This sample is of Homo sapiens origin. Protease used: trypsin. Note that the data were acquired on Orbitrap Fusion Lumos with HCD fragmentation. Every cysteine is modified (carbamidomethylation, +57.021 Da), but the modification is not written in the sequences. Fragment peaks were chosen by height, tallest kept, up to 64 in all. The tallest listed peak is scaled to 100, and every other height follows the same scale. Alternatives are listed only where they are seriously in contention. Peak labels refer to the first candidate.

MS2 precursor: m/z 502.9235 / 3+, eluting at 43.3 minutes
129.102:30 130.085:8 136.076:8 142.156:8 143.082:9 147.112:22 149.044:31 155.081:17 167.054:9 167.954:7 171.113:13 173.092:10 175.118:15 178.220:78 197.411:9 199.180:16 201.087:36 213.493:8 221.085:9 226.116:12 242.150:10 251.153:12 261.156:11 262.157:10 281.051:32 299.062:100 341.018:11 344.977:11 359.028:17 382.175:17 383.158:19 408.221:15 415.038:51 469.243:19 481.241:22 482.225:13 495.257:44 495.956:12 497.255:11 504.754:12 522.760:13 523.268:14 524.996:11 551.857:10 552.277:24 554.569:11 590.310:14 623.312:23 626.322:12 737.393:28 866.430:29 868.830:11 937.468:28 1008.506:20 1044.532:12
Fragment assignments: 129.10 = y1-H2O, 130.09 = y1-NH3, 147.11 = y1, 242.15 = VAA internal, 261.16 = y2, 382.18 = b4-H2O, 383.16 = b4-NH3, 408.22 = y3, 469.24 = y7++, 481.24 = b5-H2O, 482.23 = b5-NH3, 495.26 = y4, 497.26 = prec-NH3+++, 504.75 = y8++, 552.28 = b6-H2O, 623.31 = b7-H2O, 737.39 = y5, 866.43 = y6, 937.47 = y7, 1008.51 = y8
Proposed peptide: QAAEVAAEK[GG]SFNK 99%
PTMs: a diglycine remnant of ubiquitin on K9
Molecular formula: C64H103N19O23
Monoisotopic mass: 1505.7474 Da
Precursor mass error: +0.8 ppm
Matched intensity: 38%
Cleavages seen: 8 of 12
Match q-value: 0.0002
Protein: Pre-mRNA-splicing factor RBM22 (RBM22, Q9NW64)
Location: 278-290
Protein's organism: Homo sapiens
Measured neutral mass: 1505.749 Da
Order not fixed by the main ion series: Q1-V5